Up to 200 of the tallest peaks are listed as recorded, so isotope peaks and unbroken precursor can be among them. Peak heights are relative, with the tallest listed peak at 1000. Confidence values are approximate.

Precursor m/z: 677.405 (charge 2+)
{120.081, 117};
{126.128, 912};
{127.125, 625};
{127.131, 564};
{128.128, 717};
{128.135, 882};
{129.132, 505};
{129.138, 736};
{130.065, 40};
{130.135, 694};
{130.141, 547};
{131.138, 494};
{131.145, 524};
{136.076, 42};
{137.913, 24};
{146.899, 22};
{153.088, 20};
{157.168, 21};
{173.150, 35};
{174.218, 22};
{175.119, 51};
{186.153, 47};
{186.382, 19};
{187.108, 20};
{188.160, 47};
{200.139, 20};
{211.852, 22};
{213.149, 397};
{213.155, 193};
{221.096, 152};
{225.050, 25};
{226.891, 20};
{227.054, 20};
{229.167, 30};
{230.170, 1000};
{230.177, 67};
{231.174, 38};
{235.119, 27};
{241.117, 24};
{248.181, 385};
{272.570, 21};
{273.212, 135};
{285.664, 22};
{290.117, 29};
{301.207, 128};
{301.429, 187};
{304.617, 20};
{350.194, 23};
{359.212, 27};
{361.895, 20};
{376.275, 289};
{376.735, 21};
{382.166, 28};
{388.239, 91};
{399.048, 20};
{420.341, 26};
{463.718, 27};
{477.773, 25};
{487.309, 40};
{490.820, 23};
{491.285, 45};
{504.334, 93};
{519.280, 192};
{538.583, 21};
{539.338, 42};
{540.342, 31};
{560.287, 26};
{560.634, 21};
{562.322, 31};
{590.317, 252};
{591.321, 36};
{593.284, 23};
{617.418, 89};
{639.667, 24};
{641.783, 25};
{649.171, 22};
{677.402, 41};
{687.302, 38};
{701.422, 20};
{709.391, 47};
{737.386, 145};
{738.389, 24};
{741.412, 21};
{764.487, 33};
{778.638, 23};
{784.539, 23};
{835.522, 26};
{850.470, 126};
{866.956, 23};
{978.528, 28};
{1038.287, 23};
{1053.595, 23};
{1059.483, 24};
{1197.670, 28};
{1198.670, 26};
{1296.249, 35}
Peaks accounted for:
376.275 → y1
504.334 → y2
617.418 → y3
764.487 → y4
835.522 → y5
1053.595 → y7
301.207 → b1
388.239 → b2
519.280 → b3
590.317 → b4
737.386 → b5
850.470 → b6
978.528 → b7
487.309 → y2-NH3
273.212 → a1
491.285 → a3
562.322 → a4
709.391 → a5
677.402 → parent^2+
290.117 → internal SMA
120.081 → imm. F
230.170 → tag ion
126.128 → reporter
127.125 → reporter
127.131 → reporter
128.128 → reporter
128.135 → reporter
129.132 → reporter
129.138 → reporter
130.135 → reporter
130.141 → reporter
131.138 → reporter
131.145 → reporter
231.174 → tag ion isotope
591.321 → b4 isotope
738.389 → b5 isotope
Leading candidate: (tmt)-ASMAFLQK(tmt) (prob. 0.99)
Modified residues: a TMT 6/10/11-plex tag on the N-terminus and a TMT 6/10/11-plex tag on K8 | Molecular formula: C56[13C]8H106N12[15N]2O15S | Calculated mass: 1352.7892 Da | Intensity explained: 79% | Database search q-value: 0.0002 | Protein: Platelet-activating factor acetylhydrolase (Pla2g7, Q60963) | Position in protein: 386-393 | Taxon: Mus musculus | Neutral mass: 1352.795 Da | Stretches of unproven order: none

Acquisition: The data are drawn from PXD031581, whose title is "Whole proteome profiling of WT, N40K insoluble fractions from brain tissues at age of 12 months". Organism: Mus musculus. Experimental condition: run type: fraction series; material: hippocampus; time: 12 months of age; extract: RIPA-insoluble fraction (8 M urea, 2% SDS); tmt mix: wild type and N40K transgenic; fraction: 33. Digestion: trypsin. Which instrument and fragmentation? Q Exactive HF and HCD.